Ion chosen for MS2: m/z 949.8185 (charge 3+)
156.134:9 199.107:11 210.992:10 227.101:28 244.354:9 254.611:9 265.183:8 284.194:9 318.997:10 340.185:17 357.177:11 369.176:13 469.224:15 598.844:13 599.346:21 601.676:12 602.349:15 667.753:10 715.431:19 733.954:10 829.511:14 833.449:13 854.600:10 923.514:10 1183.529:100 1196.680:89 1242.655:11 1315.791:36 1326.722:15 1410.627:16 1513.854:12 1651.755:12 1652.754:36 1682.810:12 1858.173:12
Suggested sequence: [Carbamidomethyl]-ILFHGEGDQEPELEPGDVIIVLDQK - 0.30
Peak identities:
1183.529 → b10
1196.680 → y11
715.431 → y6
340.185 → PEL internal
602.349 → y5
469.224 → EPEL internal
598.844 → y11²⁺
369.176 → PGDV internal
1651.755 → b14
357.177 → LDQ internal
284.194 → b2

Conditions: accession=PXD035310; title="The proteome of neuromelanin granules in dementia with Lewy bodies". This sample is of Homo sapiens origin. Digestion of the proteins employed trypsin. Instrument: Orbitrap Fusion Lumos, HCD.